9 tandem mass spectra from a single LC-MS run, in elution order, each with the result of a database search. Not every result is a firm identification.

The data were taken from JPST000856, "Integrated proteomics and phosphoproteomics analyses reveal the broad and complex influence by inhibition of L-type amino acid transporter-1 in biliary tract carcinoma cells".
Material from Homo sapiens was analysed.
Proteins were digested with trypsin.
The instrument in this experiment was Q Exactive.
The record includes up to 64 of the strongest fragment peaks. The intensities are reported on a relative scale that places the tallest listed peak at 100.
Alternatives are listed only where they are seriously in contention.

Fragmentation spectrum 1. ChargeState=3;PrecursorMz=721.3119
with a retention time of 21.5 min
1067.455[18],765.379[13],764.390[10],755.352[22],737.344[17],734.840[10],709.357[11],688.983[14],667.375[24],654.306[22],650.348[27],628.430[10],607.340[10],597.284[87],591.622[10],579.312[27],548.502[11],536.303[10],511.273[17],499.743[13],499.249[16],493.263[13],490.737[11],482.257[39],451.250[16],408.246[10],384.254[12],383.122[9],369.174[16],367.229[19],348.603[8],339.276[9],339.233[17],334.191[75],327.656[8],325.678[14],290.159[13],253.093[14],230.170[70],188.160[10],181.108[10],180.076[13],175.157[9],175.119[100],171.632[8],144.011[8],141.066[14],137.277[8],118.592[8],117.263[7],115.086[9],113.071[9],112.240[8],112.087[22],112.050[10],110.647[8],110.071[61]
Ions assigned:
| m/z | ion |
|---|---|
| 175.119 | y1 +R |
| 667.375 | y6 |
| 334.191 | y6^2+ |
| 499.249 | y9^2+ +SEN |
| 367.229 | b1 +(tmt)-H |
| 482.257 | b2 +D |
| 597.284 | b3 +D |
| 654.306 | b4 +G |
| 327.656 | b4^2+ |
| 755.352 | b5 +T |
| 451.250 | y3-NH3 |
| 579.312 | y5-NH3 |
| 290.159 | y5-NH3^2+ |
| 650.348 | y6-NH3 |
| 325.678 | y6-NH3^2+ |
| 764.390 | y7-NH3 |
| 490.737 | y9-NH3^2+ |
| 737.344 | b5-H2O |
| 369.174 | b5-H2O^2+ |
| 1067.455 | b8-H3PO4 |
| 339.233 | a1 |
| 110.071 | H immonium |
| 112.087 | R-NH3 immonium |
| 230.170 | cleaved tag |
Best hit: (tmt)-HDDGTQS(ph)DSENAGAHRR - 75% / (tmt)-HDDGT(ph)QSDSENAGAHRR - 20%
Localization is not certain.
From protein: Centrosomal protein of 170 kDa (CEP170, Q5SW79) | Neutral mass: 2160.914 Da

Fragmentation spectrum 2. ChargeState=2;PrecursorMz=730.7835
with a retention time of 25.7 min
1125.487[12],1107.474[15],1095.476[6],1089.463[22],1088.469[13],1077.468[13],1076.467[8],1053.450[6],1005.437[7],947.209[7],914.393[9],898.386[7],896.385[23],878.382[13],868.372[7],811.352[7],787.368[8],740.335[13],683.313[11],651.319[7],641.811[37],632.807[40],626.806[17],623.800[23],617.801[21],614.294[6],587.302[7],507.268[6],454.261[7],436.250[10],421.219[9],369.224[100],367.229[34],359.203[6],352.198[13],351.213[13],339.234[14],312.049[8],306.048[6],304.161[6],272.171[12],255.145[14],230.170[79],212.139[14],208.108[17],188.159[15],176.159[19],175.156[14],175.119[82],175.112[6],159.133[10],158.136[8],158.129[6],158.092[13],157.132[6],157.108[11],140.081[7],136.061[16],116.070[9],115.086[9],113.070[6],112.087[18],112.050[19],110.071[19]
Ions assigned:
| m/z | ion |
|---|---|
| 175.119 | y1 +R |
| 272.171 | y2 +P |
| 369.224 | y3 +P |
| 367.229 | b1 +(tmt)-H |
| 454.261 | b2 +S |
| 614.294 | b3 +C(cam) |
| 157.108 | y1-H2O |
| 158.092 | y1-NH3 |
| 255.145 | y2-NH3 |
| 351.213 | y3-H2O |
| 352.198 | y3-NH3 |
| 436.250 | b2-H2O |
| 683.313 | b4-H3PO4 |
| 740.335 | b5-H3PO4 |
| 339.234 | a1 |
| 110.071 | H immonium |
| 112.087 | R-NH3 immonium |
| 230.170 | cleaved tag |
Best hit: (tmt)-HSC(cam)S(ph)GSS(ph)PPR - 70% / (tmt)-HSC(cam)SGS(ph)S(ph)PPR - 20% / (tmt)-HSC(cam)S(ph)GS(ph)SPPR - 5%
Localization is not certain.
From protein: Serine/arginine repetitive matrix protein 2 (SRRM2, Q9UQ35) | Neutral mass: 1459.552 Da

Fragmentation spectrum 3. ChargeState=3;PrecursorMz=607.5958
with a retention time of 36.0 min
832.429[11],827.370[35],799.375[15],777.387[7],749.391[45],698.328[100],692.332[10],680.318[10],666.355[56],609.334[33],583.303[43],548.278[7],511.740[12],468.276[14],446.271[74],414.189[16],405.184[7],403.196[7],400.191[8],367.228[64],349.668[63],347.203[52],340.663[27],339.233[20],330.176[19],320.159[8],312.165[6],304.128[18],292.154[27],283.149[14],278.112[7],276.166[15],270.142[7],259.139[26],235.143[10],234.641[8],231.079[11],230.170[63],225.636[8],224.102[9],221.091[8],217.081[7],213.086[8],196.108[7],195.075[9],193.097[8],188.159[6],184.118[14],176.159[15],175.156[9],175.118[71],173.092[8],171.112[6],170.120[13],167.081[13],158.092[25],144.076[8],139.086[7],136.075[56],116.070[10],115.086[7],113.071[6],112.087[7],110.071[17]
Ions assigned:
| m/z | ion |
|---|---|
| 175.118 | y1 +R |
| 276.166 | y2 +T |
| 347.203 | y3 +A |
| 446.271 | y4 +V |
| 609.334 | y5 +Y |
| 666.355 | y6 +G |
| 367.228 | b1 +(tmt)-H |
| 184.118 | b1^2+ |
| 468.276 | b2 +T |
| 234.641 | b2^2+ |
| 583.303 | b3 +D |
| 292.154 | b3^2+ |
| 698.328 | b4 +D |
| 349.668 | b4^2+ |
| 827.370 | b5 +E |
| 414.189 | b5^2+ |
| 158.092 | y1-NH3 |
| 259.139 | y2-NH3 |
| 330.176 | y3-NH3 |
| 749.391 | y7-H3PO4 |
| 225.636 | b2-H2O^2+ |
| 283.149 | b3-H2O^2+ |
| 680.318 | b4-H2O |
| 340.663 | b4-H2O^2+ |
| 405.184 | b5-H2O^2+ |
| 339.233 | a1 |
| 799.375 | a5 |
| 171.112 | int VA |
| 173.092 | int AT |
| 193.097 | int GY-CO |
| 217.081 | int TD |
| 221.091 | int GY |
| 320.159 | int GYV |
| 110.071 | H immonium |
| 112.087 | R-NH3 immonium |
| 136.075 | Y immonium |
| 230.170 | cleaved tag |
Best hit: (tmt)-HTDDEM(ox)T(ph)GYVATR - 99%
Formula: C69[13C]4H115N19[15N]O30PS | From protein: Mitogen-activated protein kinase 14 (MAPK14, Q16539) | Neutral mass: 1819.766 Da

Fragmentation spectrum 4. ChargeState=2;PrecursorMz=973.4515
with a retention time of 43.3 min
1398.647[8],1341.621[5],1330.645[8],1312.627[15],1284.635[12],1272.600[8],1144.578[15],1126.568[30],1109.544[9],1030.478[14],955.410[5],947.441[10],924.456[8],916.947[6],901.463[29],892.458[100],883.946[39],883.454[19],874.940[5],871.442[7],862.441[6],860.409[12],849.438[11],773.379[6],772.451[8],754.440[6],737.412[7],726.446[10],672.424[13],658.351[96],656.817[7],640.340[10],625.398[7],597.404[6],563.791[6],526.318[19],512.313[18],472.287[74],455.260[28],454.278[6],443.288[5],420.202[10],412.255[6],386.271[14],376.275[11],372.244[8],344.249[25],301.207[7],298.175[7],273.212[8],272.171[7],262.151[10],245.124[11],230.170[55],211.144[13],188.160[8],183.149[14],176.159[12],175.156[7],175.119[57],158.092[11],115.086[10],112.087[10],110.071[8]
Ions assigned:
| m/z | ion |
|---|---|
| 175.119 | y1 +R |
| 262.151 | y2 +S |
| 472.287 | y4 +PL |
| 658.351 | y6 +GE |
| 773.379 | y7 +D |
| 860.409 | y8 +S |
| 947.441 | y9 +S |
| 386.271 | b1 +(tmt)-R |
| 443.288 | b2 +G |
| 158.092 | y1-NH3 |
| 245.124 | y2-NH3 |
| 454.278 | y4-H2O |
| 455.260 | y4-NH3 |
| 640.340 | y6-H2O |
| 1030.478 | y10-CH4SO |
| 1272.600 | y12-CH4SO |
| 512.313 | b3-H3PO4 |
| 625.398 | b4-H3PO4 |
| 754.440 | b5-H3PO4 |
| 924.456 | prec-H3PO4^2+ |
| 183.149 | int PL-CO |
| 211.144 | int PL |
| 298.175 | int PLS |
| 112.087 | R-NH3 immonium |
| 230.170 | cleaved tag |
Best hit: (tmt)-RGS(ph)LEM(ox)SSDGEPLSR - 95%
Formula: C72[13C]4H130N22[15N]O32PS | From protein: Zinc finger protein AEBP2 (AEBP2, Q6ZN18) | Neutral mass: 1944.888 Da

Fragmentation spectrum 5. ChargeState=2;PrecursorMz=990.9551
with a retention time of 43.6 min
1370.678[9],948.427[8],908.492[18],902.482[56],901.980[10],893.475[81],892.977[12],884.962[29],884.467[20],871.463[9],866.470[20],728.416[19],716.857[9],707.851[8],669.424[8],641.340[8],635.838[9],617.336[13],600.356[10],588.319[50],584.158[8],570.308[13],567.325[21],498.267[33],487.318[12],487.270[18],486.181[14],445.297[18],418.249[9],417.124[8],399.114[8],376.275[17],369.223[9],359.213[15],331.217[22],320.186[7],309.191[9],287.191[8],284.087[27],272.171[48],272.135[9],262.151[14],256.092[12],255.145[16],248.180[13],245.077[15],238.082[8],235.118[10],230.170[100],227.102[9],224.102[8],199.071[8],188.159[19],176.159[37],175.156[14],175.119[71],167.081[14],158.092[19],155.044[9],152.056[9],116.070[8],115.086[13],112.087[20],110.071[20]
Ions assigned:
| m/z | ion |
|---|---|
| 175.119 | y1 +R |
| 617.336 | y5 |
| 331.217 | b1 +(tmt)-T |
| 487.318 | b2 +R |
| 158.092 | y1-NH3 |
| 272.135 | y2-NH3 |
| 669.424 | b4-H3PO4 |
| 112.087 | R-NH3 immonium |
| 230.170 | cleaved tag |
Best hit: (tmt)-TRLS(ph)TAS(ph)EETVQNR - 35% / (tmt)-TRLS(ph)T(ph)ASEETVQNR - 35% / (tmt)-TRLST(ph)AS(ph)EETVQNR - 15%
Localization is not certain.
From protein: WD repeat-containing protein 62 (WDR62, O43379) | Neutral mass: 1979.896 Da

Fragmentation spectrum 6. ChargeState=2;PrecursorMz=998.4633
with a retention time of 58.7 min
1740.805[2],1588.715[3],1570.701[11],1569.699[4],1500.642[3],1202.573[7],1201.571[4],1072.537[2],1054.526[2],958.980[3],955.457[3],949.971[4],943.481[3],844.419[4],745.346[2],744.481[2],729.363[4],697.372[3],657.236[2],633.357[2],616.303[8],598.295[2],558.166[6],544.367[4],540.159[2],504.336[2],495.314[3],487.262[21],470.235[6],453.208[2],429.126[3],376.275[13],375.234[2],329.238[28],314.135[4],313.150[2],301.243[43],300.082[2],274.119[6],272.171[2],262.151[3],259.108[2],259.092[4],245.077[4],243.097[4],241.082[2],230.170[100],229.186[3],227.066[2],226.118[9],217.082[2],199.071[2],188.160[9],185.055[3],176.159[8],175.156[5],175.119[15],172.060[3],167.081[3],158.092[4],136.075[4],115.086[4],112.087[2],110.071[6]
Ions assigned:
| m/z | ion |
|---|---|
| 175.119 | y1 +R |
| 262.151 | y2 +S |
| 487.262 | y4 +PQ |
| 616.303 | y5 +E |
| 745.346 | y6 +E |
| 844.419 | y7 +V |
| 943.481 | y8 +V |
| 1201.571 | y10 +EE |
| 329.238 | b1 +(tmt)-V |
| 158.092 | y1-NH3 |
| 470.235 | y4-NH3 |
| 598.295 | y5-H2O |
| 1569.699 | y14-H3PO4 |
| 495.314 | b3-H3PO4 |
| 697.372 | b5-H3PO4 |
| 955.457 | b7-H3PO4 |
| 1054.526 | b8-H3PO4 |
| 301.243 | a1 |
| 313.150 | int PQS |
| 112.087 | R-NH3 immonium |
| 230.170 | cleaved tag |
Best hit: (tmt)-VPS(ph)SDEEVVEEPQSR - 65% / (tmt)-VPSS(ph)DEEVVEEPQSR - 35%
Localization is not certain.
From protein: 182 kDa tankyrase-1-binding protein (TNKS1BP1, Q9C0C2) | Neutral mass: 1994.912 Da

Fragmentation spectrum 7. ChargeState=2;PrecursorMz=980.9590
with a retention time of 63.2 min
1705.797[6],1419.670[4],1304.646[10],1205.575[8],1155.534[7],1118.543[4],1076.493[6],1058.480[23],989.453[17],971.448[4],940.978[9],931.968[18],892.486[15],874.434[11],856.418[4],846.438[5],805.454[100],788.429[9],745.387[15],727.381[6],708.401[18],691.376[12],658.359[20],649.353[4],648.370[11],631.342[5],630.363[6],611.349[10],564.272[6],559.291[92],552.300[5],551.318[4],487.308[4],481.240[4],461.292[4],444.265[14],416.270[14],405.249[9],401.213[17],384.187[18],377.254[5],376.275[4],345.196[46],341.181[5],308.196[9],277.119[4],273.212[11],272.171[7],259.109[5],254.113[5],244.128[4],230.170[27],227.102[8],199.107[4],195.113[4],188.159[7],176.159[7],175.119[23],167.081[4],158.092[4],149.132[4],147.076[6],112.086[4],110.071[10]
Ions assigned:
| m/z | ion |
|---|---|
| 175.119 | y1 +R |
| 401.213 | y3 +PE |
| 611.349 | y5 +PL |
| 708.401 | y6 +P |
| 805.454 | y7 +P |
| 345.196 | b1 +(tmt)-D |
| 444.265 | b2 +V |
| 559.291 | b3 +D |
| 658.359 | b4 +V |
| 745.387 | b5 +S |
| 874.434 | b6 +E |
| 989.453 | b7 +D |
| 158.092 | y1-NH3 |
| 384.187 | y3-NH3 |
| 691.376 | y6-NH3 |
| 788.429 | y7-NH3 |
| 1118.543 | y10-H3PO4 |
| 1205.575 | y11-H3PO4 |
| 1304.646 | y12-H3PO4 |
| 1419.670 | y13-H3PO4 |
| 727.381 | b5-H2O |
| 856.418 | b6-H2O |
| 971.448 | b7-H2O |
| 1058.480 | b8-H3PO4 |
| 1155.534 | b9-H3PO4 |
| 416.270 | a2 |
| 630.363 | a4 |
| 846.438 | a6 |
| 931.968 | prec-H3PO4^2+ |
| 195.113 | int PP |
| 199.107 | int PE-CO |
| 227.102 | int PE |
| 308.196 | int PPL |
| 405.249 | int PPPL |
| 631.342 | int PPPLPE |
| 112.086 | R-NH3 immonium |
| 230.170 | cleaved tag |
Best hit: (tmt)-DVDVSEDS(ph)PPPLPER - 98%
Formula: C78[13C]4H131N19[15N]O33P | From protein: Tyrosine-protein phosphatase non-receptor type 12 (PTPN12, Q05209) | Neutral mass: 1959.903 Da

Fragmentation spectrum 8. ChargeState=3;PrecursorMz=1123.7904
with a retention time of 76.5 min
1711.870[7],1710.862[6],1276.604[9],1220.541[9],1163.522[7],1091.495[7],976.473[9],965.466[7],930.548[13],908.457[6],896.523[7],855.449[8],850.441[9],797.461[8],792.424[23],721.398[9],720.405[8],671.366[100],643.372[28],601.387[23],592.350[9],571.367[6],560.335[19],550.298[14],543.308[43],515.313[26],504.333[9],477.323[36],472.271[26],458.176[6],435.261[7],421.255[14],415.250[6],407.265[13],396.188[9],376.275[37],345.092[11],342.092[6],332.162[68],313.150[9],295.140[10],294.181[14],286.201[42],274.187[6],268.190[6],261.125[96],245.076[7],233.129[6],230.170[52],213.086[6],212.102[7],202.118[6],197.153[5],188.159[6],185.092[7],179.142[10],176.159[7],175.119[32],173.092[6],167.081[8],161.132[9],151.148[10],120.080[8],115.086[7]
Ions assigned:
| m/z | ion |
|---|---|
| 175.119 | y1 +R |
| 274.187 | y2 +V |
| 421.255 | y3 +F |
| 550.298 | y4 +E |
| 792.424 | y6 +LE |
| 415.250 | b3 +(tmt)-AGG |
| 472.271 | b4 +G |
| 543.308 | b5 +A |
| 671.366 | b6 +Q |
| 855.449 | b8 +PS |
| 976.473 | y8-H3PO4 |
| 1091.495 | y9-H3PO4 |
| 1220.541 | y10-H3PO4 |
| 515.313 | a5 |
| 643.372 | a6 |
| 295.140 | int QPS-H2O |
| 313.150 | int QPS |
| 120.080 | F immonium |
| 230.170 | cleaved tag |
Best hit: (tmt)-AGGGAQPSQT(ph)ATGDPSDEDEDS(ph)DLEEFVR - 60% / (tmt)-AGGGAQPSQTAT(ph)GDPSDEDEDS(ph)DLEEFVR - 10% / (tmt)-AGGGAQPSQTATGDPS(ph)DEDEDS(ph)DLEEFVR - 10% / (tmt)-AGGGAQPS(ph)QTATGDPSDEDEDS(ph)DLEEFVR - 10%
Localization is not certain.
From protein: UV-stimulated scaffold protein A (UVSSA, Q2YD98) | Neutral mass: 3368.349 Da

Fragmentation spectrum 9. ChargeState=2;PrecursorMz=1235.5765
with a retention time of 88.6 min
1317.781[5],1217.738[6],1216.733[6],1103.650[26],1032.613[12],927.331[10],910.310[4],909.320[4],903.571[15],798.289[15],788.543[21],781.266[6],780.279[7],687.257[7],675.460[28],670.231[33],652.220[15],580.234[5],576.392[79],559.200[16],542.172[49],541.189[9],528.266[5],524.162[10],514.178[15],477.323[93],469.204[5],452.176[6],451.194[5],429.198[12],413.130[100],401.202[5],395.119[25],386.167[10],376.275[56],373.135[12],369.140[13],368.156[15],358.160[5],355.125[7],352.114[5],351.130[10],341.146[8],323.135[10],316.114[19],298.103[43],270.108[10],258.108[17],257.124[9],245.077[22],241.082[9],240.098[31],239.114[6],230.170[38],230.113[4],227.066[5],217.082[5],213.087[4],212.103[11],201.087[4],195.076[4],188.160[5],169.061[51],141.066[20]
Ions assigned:
| m/z | ion |
|---|---|
| 376.275 | y1 +K(tmt) |
| 477.323 | y2 +T |
| 576.392 | y3 +V |
| 675.460 | y4 +V |
| 788.543 | y5 +L |
| 903.571 | y6 +D |
| 1032.613 | y7 +E |
| 1103.650 | y8 +A |
| 1216.733 | y9 +I |
| 1317.781 | y10 +T |
| 169.061 | b2-H3PO4 |
| 298.103 | b3-H3PO4 |
| 413.130 | b4-H3PO4 |
| 542.172 | b5-H3PO4 |
| 670.231 | b6-H3PO4 |
| 798.289 | b7-H3PO4 |
| 927.331 | b8-H3PO4 |
| 201.087 | int AE |
| 212.103 | int QT-H2O |
| 217.082 | int ED-CO |
| 227.066 | int ED-H2O |
| 230.113 | int QT |
| 240.098 | int EQ-H2O |
| 245.077 | int ED |
| 257.124 | int QQ |
| 258.108 | int EQ |
| 316.114 | int AED |
| 355.125 | int DEQ-H2O |
| 358.160 | int EDL |
| 368.156 | int EQQ-H2O |
| 373.135 | int DEQ |
| 386.167 | int EQQ |
| 429.198 | int IAED |
| 230.170 | cleaved tag |
| 1217.738 | y9 M+1 |
Best hit: (ac)-S(ph)GEDEQQEQTIAEDLVVTK(tmt) - 99%
Formula: C97[13C]4H166N24[15N]O44P | From protein: Proliferation-associated protein 2G4 (PA2G4, Q9UQ80) | Neutral mass: 2469.138 Da